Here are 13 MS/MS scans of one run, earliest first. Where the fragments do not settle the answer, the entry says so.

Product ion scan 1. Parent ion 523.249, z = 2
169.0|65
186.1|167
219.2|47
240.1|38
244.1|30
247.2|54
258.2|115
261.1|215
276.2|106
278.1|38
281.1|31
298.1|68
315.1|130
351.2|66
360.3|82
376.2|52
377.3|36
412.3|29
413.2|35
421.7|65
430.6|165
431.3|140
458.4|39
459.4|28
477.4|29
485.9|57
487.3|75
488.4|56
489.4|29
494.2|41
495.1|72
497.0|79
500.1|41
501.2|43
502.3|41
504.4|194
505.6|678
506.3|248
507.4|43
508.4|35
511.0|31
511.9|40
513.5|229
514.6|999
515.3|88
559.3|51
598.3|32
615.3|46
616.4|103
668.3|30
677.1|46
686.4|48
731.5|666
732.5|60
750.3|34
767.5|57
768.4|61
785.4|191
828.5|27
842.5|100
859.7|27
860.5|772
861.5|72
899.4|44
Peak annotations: 261.1 -> y_2 +NK; 360.3 -> y_3 +V; 431.3 -> y_4 +A; 559.3 -> y_5 +Q; 616.4 -> y_6 +G; 731.5 -> y_7 +N[+0.9840]; 860.5 -> y_8 +E; 186.1 -> b_2 +GQ; 315.1 -> b_3 +E; 487.3 -> b_5 +N[+0.9840]G; 615.3 -> b_6 +Q; 686.4 -> b_7 +A; 785.4 -> b_8 +V; 899.4 -> b_9 +N; 842.5 -> y_8-H2O; 298.1 -> b_3-NH3; 412.3 -> b_4-H2O; 413.2 -> b_4-NH3; 598.3 -> b_6-NH3; 668.3 -> b_7-H2O; 767.5 -> b_8-H2O; 768.4 -> b_8-NH3; 514.6 -> prec-H2O++; 732.5 -> y_7 13C; 861.5 -> y_8 13C
Interpretation: GQEN[+0.9840]GQAVNK
Match probability: 0.99
Other possibilities: none

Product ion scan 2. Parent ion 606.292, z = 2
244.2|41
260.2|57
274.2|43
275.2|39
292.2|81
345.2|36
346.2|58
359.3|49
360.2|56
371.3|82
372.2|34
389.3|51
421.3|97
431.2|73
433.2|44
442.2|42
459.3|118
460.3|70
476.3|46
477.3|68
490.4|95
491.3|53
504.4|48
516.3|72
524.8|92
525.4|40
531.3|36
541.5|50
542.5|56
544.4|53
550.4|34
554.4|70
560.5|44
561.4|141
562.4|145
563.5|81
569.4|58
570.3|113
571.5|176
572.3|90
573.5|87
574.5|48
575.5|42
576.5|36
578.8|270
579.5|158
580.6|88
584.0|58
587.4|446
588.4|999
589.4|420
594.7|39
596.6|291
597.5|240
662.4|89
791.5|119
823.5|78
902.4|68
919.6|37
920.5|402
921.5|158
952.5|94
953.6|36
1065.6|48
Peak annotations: 260.2 -> y_2 +IK; 389.3 -> y_3 +E; 504.4 -> y_4 +N[+0.9840]; 561.4 -> y_5 +G; 662.4 -> y_6 +T; 791.5 -> y_7 +E; 920.5 -> y_8 +E; 292.2 -> b_2 +YK; 421.3 -> b_3 +E; 550.4 -> b_4 +E; 823.5 -> b_7 +TGN[+0.9840]; 952.5 -> b_8 +E; 1065.6 -> b_9 +I; 371.3 -> y_3-H2O; 544.4 -> y_5-NH3; 902.4 -> y_8-H2O; 274.2 -> b_2-H2O; 921.5 -> y_8 13C; 953.6 -> b_8 13C
Interpretation: YKEETGN[+0.9840]EIK
Match probability: 0.99
Other possibilities: none

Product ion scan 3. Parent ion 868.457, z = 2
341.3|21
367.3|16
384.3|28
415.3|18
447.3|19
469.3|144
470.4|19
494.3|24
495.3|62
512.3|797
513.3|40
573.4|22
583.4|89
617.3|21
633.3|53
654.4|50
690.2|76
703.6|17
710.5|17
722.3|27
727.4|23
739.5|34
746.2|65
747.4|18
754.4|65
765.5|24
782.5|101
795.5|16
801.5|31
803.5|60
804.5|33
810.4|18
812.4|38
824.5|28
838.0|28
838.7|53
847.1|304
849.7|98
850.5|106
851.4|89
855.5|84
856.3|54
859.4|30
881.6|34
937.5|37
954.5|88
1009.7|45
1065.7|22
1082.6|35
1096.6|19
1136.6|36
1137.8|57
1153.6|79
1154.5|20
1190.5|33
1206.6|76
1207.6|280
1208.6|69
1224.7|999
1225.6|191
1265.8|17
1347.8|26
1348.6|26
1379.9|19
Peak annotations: 415.3 -> y_3 +PK[+43.0058]K; 512.3 -> y_4 +P; 583.4 -> y_5 +A; 654.4 -> y_6 +A; 782.5 -> y_7 +Q; 881.6 -> y_8 +V; 1009.7 -> y_9 +Q; 1137.8 -> y_10 +Q; 727.4 -> b_6; 855.5 -> b_7 +Q; 954.5 -> b_8 +V; 1082.6 -> b_9 +Q; 1153.6 -> b_10 +A; 1224.7 -> b_11 +A; 494.3 -> y_4-H2O; 495.3 -> y_4-NH3; 765.5 -> y_7-NH3; 710.5 -> b_6-NH3; 937.5 -> b_8-NH3; 1065.7 -> b_9-NH3; 1136.6 -> b_10-NH3; 1206.6 -> b_11-H2O; 1207.6 -> b_11-NH3; 513.3 -> y_4 13C; 1154.5 -> b_10 13C; 1208.6 -> b_11-NH3 13C; 1225.6 -> b_11 13C
Interpretation: DIQNQQQVQAAPPK[+43.0058]K
Match probability: 0.85
Other possibilities: none

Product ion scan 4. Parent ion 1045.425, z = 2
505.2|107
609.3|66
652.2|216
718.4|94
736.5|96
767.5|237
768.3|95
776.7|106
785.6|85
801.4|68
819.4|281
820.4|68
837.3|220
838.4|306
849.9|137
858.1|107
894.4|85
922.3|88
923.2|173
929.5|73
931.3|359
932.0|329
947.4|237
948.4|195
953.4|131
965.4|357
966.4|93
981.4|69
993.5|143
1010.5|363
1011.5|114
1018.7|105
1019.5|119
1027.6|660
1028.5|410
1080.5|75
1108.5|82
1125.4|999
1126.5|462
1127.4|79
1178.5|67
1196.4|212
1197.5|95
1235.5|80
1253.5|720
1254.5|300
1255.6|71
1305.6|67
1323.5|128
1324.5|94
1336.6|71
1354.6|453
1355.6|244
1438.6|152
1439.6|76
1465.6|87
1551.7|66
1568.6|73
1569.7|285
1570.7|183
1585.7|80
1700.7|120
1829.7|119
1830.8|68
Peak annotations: 505.2 -> y_4; 652.2 -> y_5 +F; 767.5 -> y_6 +D; 838.4 -> y_7 +A; 953.4 -> y_8 +D; 1010.5 -> y_9 +G; 1125.4 -> y_10 +N[+0.9840]; 1196.4 -> y_11 +A; 1253.5 -> y_12 +G; 1354.6 -> y_13 +T; 1569.7 -> y_15 +SQ; 785.6 -> y_15++; 849.9 -> y_16++ +E; 931.3 -> y_17++ +Y; 981.4 -> y_18++ +V; 736.5 -> b_6; 837.3 -> b_7 +T; 894.4 -> b_8 +G; 965.4 -> b_9 +A; 1080.5 -> b_10 +N[+0.9840]; 1323.5 -> b_13 +GDA; 1438.6 -> b_14 +D; 1585.7 -> b_15 +F; 1700.7 -> b_16 +D; 1829.7 -> b_17 +E; 993.5 -> y_9-NH3; 1108.5 -> y_10-NH3; 1178.5 -> y_11-H2O; 1336.6 -> y_13-H2O; 1465.6 -> y_14-NH3; 1551.7 -> y_15-H2O; 922.3 -> y_17-H2O++; 718.4 -> b_6-H2O; 819.4 -> b_7-H2O; 947.4 -> b_9-H2O; 1305.6 -> b_13-H2O; 1568.6 -> b_15-NH3; 1235.5 -> b_12-NH3 or y_12-H2O; 768.3 -> y_6 13C; 966.4 -> b_9 13C; 1011.5 -> y_9 13C; 1126.5 -> y_10 13C; 1197.5 -> y_11 13C; 1254.5 -> y_12 13C; 1324.5 -> b_13 13C; 1355.6 -> y_13 13C; 1439.6 -> b_14 13C; 1570.7 -> y_15 13C; 1830.8 -> b_17 13C
Interpretation: EVYESQTGAN[+0.9840]GDADFDEKN
Match probability: 0.99
Other possibilities: none

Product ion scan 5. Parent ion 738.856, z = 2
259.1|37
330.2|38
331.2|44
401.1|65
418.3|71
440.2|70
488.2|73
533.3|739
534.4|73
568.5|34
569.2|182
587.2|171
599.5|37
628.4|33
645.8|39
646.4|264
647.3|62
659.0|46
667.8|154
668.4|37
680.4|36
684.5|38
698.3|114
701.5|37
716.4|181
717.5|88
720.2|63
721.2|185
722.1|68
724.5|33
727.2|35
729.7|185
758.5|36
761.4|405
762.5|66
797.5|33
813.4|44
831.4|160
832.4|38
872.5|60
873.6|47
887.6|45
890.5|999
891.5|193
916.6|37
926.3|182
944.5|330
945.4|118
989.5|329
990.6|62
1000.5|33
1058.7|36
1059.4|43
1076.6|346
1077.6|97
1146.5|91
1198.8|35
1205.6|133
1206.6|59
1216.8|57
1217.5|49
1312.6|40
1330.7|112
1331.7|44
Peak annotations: 331.2 -> y_3 +ALK; 418.3 -> y_4 +S; 533.3 -> y_5 +N[+0.9840]; 646.4 -> y_6 +I; 761.4 -> y_7 +D; 890.5 -> y_8 +E; 989.5 -> y_9 +V; 1076.6 -> y_10 +S; 1205.6 -> y_11 +E; 667.8 -> y_12++ +E; 401.1 -> b_4; 488.2 -> b_5 +S; 587.2 -> b_6 +V; 716.4 -> b_7 +E; 831.4 -> b_8 +D; 944.5 -> b_9 +I; 1059.4 -> b_10 +N[+0.9840]; 1146.5 -> b_11 +S; 1217.5 -> b_12 +A; 1330.7 -> b_13 +L; 628.4 -> y_6-H2O; 872.5 -> y_8-H2O; 569.2 -> b_6-H2O; 698.3 -> b_7-H2O; 813.4 -> b_8-H2O; 1312.6 -> b_13-H2O; 729.7 -> prec-H2O++; 534.4 -> y_5 13C; 647.3 -> y_6 13C; 717.5 -> b_7 13C; 762.5 -> y_7 13C; 832.4 -> b_8 13C; 891.5 -> y_8 13C; 945.4 -> b_9 13C; 990.6 -> y_9 13C; 1077.6 -> y_10 13C; 1206.6 -> y_11 13C; 1331.7 -> b_13 13C
Interpretation: AAEESVEDIN[+0.9840]SALK
Match probability: 0.99
Other possibilities: none

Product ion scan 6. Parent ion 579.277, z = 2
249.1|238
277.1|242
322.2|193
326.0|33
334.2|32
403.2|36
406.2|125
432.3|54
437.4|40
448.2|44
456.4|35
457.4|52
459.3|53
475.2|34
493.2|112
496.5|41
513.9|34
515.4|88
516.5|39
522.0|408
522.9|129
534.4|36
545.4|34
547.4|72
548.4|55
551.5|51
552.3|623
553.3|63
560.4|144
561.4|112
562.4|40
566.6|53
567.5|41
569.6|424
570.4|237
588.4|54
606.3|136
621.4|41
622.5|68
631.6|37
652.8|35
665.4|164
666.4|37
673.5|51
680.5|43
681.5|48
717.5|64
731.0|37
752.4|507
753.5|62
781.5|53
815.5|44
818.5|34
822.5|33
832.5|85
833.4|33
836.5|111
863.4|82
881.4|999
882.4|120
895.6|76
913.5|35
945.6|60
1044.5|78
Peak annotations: 322.2 -> y_2 +FR; 437.4 -> y_3 +D; 552.3 -> y_4 +N[+0.9840]; 665.4 -> y_5 +L; 752.4 -> y_6 +S; 881.4 -> y_7 +E; 1044.5 -> y_8 +Y; 277.1 -> b_2 +IY; 406.2 -> b_3 +E; 493.2 -> b_4 +S; 606.3 -> b_5 +L; 836.5 -> b_7 +N[+0.9840]D; 863.4 -> y_7-H2O; 475.2 -> b_4-H2O; 588.4 -> b_5-H2O; 818.5 -> b_7-H2O; 249.1 -> a_2; 553.3 -> y_4 13C; 666.4 -> y_5 13C; 753.5 -> y_6 13C; 882.4 -> y_7 13C
Interpretation: IYESLN[+0.9840]DFR
Match probability: 0.99
Other possibilities: none

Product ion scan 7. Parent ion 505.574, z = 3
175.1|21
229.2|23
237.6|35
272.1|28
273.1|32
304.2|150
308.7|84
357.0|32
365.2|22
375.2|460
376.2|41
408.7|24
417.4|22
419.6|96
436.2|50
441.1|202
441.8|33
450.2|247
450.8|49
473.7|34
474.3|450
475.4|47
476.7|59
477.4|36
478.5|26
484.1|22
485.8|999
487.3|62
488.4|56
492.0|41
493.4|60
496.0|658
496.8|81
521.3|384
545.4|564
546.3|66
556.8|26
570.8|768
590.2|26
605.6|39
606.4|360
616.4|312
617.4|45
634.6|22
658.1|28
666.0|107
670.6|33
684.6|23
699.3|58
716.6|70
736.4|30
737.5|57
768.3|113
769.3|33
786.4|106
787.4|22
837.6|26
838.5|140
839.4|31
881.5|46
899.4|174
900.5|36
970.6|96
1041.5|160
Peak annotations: 175.1 -> y_1 +R; 304.2 -> y_2 +E; 375.2 -> y_3 +A; 474.3 -> y_4 +V; 545.4 -> y_5 +A; 616.4 -> y_6 +A; 308.7 -> y_6++; 365.2 -> y_7++ +L; 699.3 -> b_7; 786.4 -> b_8 +S; 899.4 -> b_9 +L; 450.2 -> b_9++; 970.6 -> b_10 +A; 485.8 -> b_10++; 1041.5 -> b_11 +A; 521.3 -> b_11++; 570.8 -> b_12++ +V; 606.4 -> b_13++ +A; 768.3 -> b_8-H2O; 441.1 -> b_9-H2O++; 376.2 -> y_3 13C; 475.4 -> y_4 13C; 546.3 -> y_5 13C; 617.4 -> y_6 13C; 787.4 -> b_8 13C; 900.5 -> b_9 13C
Interpretation: N[+0.9840]GPNEGESLAAVAER
Match probability: 0.90
Other possibilities: NGPN[+0.9840]EGESLAAVAER (confidence 0.05)

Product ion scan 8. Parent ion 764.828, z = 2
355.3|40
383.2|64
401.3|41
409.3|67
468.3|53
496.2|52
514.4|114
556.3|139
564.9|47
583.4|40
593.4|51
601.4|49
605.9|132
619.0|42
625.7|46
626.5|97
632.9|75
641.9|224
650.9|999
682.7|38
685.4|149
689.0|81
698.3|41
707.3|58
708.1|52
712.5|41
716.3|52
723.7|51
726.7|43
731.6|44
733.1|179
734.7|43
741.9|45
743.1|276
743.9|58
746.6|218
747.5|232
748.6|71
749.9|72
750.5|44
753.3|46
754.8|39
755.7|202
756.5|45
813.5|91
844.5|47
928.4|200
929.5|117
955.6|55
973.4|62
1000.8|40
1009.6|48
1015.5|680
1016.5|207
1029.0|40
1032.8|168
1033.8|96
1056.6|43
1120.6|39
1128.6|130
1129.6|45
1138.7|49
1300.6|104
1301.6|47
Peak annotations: 409.3 -> y_3 +M[+15.9949]DK; 556.3 -> y_4 +F; 685.4 -> y_5 +E; 813.5 -> y_6 +Q; 928.4 -> y_7 +D; 1015.5 -> y_8 +S; 1128.6 -> y_9 +L; 564.9 -> y_9++; 593.4 -> y_10++ +G; 1300.6 -> y_11 +N[+0.9840]; 650.9 -> y_11++; 401.3 -> b_4; 514.4 -> b_5 +L; 601.4 -> b_6 +S; 716.3 -> b_7 +D; 844.5 -> b_8 +Q; 973.4 -> b_9 +E; 1120.6 -> b_10 +F; 641.9 -> y_11-H2O++; 383.2 -> b_4-H2O; 583.4 -> b_6-H2O; 955.6 -> b_9-H2O; 755.7 -> prec-H2O++; 929.5 -> y_7 13C; 1016.5 -> y_8 13C; 1129.6 -> y_9 13C; 1301.6 -> y_11 13C
Interpretation: DLN[+0.9840]GLSDQEFM[+15.9949]DK
Match probability: 0.95
Other possibilities: none

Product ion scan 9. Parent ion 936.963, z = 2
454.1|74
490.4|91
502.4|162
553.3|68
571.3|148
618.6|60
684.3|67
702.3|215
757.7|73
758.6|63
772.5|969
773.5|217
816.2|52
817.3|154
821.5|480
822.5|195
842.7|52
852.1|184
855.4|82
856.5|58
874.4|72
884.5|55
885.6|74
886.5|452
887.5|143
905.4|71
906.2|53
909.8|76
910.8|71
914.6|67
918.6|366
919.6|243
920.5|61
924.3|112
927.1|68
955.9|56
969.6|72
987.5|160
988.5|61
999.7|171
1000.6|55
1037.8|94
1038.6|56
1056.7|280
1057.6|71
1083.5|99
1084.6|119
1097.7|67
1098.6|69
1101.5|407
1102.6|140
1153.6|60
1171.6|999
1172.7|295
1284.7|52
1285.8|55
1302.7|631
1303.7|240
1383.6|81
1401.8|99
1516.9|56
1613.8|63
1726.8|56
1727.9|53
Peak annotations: 490.4 -> y_4; 618.6 -> y_5 +Q; 772.5 -> y_7 +PG; 886.5 -> y_8 +N; 999.7 -> y_9 +L; 1056.7 -> y_10 +G; 1171.6 -> y_11 +N[+0.9840]; 1302.7 -> y_12 +M; 1401.8 -> y_13 +V; 1516.9 -> y_14 +D; 852.1 -> y_16++ +GE; 571.3 -> b_6; 702.3 -> b_7 +M; 817.3 -> b_8 +N[+0.9840]; 874.4 -> b_9 +G; 987.5 -> b_10 +L; 1101.5 -> b_11 +N; 1383.6 -> b_14 +PGQ; 1613.8 -> b_16 +MV; 1726.8 -> b_17 +I; 1153.6 -> y_11-H2O; 1284.7 -> y_12-H2O; 1285.8 -> y_12-NH3; 454.1 -> b_5-H2O; 553.3 -> b_6-H2O; 684.3 -> b_7-H2O; 969.6 -> b_10-H2O; 1083.5 -> b_11-H2O; 1084.6 -> b_11-NH3; 773.5 -> y_7 13C; 887.5 -> y_8 13C; 988.5 -> b_10 13C; 1000.6 -> y_9 13C; 1057.6 -> y_10 13C; 1102.6 -> b_11 13C; 1172.7 -> y_11 13C; 1303.7 -> y_12 13C; 1727.9 -> b_17 13C
Interpretation: AVGEDVMN[+0.9840]GLNPGQMVIK
Match probability: 0.99
Other possibilities: none

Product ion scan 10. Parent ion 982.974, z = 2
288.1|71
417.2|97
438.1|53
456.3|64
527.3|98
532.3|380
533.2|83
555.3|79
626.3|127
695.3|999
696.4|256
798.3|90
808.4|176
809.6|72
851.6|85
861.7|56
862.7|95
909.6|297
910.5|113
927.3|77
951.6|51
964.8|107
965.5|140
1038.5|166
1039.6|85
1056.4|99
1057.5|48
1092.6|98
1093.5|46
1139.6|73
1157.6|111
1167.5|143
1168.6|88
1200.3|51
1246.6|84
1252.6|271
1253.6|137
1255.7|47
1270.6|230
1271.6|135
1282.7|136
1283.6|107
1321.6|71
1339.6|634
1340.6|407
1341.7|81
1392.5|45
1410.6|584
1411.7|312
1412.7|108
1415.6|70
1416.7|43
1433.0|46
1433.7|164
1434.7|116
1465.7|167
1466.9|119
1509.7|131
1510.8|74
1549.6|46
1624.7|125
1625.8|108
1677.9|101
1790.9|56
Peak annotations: 288.1 -> y_2 +IR; 417.2 -> y_3 +E; 532.3 -> y_4 +N[+0.9840]; 695.3 -> y_5 +Y; 808.4 -> y_6 +I; 909.6 -> y_7 +T; 1038.5 -> y_8 +E; 1167.5 -> y_9 +E; 1282.7 -> y_10 +D; 1339.6 -> y_11 +G; 1410.6 -> y_12 +A; 1509.7 -> y_13 +V; 1624.7 -> y_14 +D; 862.7 -> y_15++ +V; 456.3 -> b_5; 555.3 -> b_6 +V; 626.3 -> b_7 +A; 798.3 -> b_9 +GD; 1056.4 -> b_11 +EE; 1157.6 -> b_12 +T; 1270.6 -> b_13 +I; 1433.7 -> b_14 +Y; 1677.9 -> b_16 +N[+0.9840]E; 1790.9 -> b_17 +I; 1321.6 -> y_11-H2O; 1392.5 -> y_12-H2O; 438.1 -> b_5-H2O; 1139.6 -> b_12-H2O; 1252.6 -> b_13-H2O; 1415.6 -> b_14-H2O; 527.3 -> a_6; 533.2 -> y_4 13C; 696.4 -> y_5 13C; 809.6 -> y_6 13C; 910.5 -> y_7 13C; 1039.6 -> y_8 13C; 1057.5 -> b_11 13C; 1168.6 -> y_9 13C; 1253.6 -> b_13-H2O 13C; 1271.6 -> b_13 13C; 1283.6 -> y_10 13C; 1340.6 -> y_11 13C; 1411.7 -> y_12 13C; 1434.7 -> b_14 13C; 1510.8 -> y_13 13C; 1625.8 -> y_14 13C
Interpretation: AGIVDVAGDEETIYN[+0.9840]EIR
Match probability: 0.98
Other possibilities: none

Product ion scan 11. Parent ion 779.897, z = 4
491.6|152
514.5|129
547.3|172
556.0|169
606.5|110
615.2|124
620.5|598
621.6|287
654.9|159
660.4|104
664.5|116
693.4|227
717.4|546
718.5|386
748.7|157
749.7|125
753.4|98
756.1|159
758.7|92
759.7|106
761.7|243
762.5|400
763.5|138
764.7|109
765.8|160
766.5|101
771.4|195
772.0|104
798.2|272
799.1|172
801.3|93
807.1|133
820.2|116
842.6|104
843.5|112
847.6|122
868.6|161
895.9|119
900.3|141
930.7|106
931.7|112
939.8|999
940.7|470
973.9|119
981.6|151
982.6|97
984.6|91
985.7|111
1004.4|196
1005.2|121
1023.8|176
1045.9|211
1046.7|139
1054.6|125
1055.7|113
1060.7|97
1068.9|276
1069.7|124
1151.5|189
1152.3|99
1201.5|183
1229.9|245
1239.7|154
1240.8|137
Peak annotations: 547.3 -> y_4; 660.4 -> y_5 +L; 717.4 -> y_6 +G; 798.2 -> y_16++; 939.8 -> y_18++ +PW; 1004.4 -> y_19++ +E; 1068.9 -> y_20++ +E; 753.4 -> b_7; 868.6 -> b_8 +D; 981.6 -> b_9 +I; 491.6 -> b_9++; 556.0 -> b_10++ +E; 1239.7 -> b_11 +E; 620.5 -> b_11++; 1045.9 -> b_20++; 930.7 -> y_8 or y_18-H2O++; 982.6 -> b_9 13C; 1240.8 -> b_11 13C
Interpretation: LRPTAVDDIEEPWPGLVSGGPNVGLQDER
Match probability: 0.99
Other possibilities: none

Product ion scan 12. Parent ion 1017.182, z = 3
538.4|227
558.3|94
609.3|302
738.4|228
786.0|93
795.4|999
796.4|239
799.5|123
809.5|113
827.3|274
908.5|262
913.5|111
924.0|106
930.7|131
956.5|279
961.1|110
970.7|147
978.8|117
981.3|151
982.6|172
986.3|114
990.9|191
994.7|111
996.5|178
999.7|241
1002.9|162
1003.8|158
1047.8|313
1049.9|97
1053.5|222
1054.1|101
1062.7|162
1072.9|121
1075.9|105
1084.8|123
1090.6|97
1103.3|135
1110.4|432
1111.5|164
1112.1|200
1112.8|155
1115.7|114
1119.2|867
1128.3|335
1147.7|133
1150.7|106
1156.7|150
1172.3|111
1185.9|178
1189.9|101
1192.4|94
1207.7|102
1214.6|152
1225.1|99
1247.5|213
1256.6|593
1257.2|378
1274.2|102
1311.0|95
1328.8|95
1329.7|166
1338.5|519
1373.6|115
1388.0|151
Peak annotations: 538.4 -> y_4; 609.3 -> y_5 +A; 738.4 -> y_6 +E; 795.4 -> y_7 +G; 908.5 -> y_8 +I; 1047.8 -> y_18++; 1112.1 -> y_19++ +E; 558.3 -> b_5; 956.5 -> b_9; 970.7 -> b_17++; 1128.3 -> b_20++ +TTI; 1156.7 -> b_21++ +G; 1256.6 -> b_23++ +EA; 1338.5 -> b_24++ +Y; 1388.0 -> b_25++ +V; 809.5 -> b_8-H2O; 1119.2 -> b_20-H2O++; 1147.7 -> b_21-H2O++; 799.5 -> a_8; 796.4 -> y_7 13C
Interpretation: TVLDELGVEAPK[+43.0058]TWEDLTTIGEAYVEK
Match probability: 0.80
Other possibilities: none

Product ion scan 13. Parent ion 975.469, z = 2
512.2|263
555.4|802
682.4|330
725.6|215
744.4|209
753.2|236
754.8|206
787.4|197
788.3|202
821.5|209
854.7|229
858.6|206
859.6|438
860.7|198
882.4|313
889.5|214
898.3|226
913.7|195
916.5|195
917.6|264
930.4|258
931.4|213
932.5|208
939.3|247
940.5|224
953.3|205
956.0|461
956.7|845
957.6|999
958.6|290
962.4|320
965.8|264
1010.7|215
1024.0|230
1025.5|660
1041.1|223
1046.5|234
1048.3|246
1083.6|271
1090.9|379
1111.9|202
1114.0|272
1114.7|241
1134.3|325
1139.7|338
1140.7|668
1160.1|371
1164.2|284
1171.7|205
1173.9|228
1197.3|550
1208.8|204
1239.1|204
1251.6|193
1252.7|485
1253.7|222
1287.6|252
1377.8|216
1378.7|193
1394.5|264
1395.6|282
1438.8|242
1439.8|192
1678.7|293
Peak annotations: 512.2 -> y_4; 682.4 -> y_6 +GI; 882.4 -> y_8 +AE; 1010.7 -> y_9 +Q; 1139.7 -> y_10 +E; 1252.7 -> y_11 +L; 1438.8 -> y_12 +W; 939.3 -> b_7; 1253.7 -> y_11 13C; 1439.8 -> y_12 13C
Interpretation: LYSFWLEQAEGIDYSK isolated at M+1
Match probability: 0.60
Other possibilities: LYSFWLEQ[+0.9840]AEGIDYSK (confidence 0.10)

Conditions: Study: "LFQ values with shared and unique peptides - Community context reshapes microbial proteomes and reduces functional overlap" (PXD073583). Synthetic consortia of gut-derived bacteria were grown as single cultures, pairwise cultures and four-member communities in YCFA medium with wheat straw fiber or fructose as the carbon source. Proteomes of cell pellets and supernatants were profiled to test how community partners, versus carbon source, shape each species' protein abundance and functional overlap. Experimental condition: medium: YCFA medium. Digestion: trypsin. The method of fragmentation was CID. Expect fragment mass errors of up to 0.5 m/z.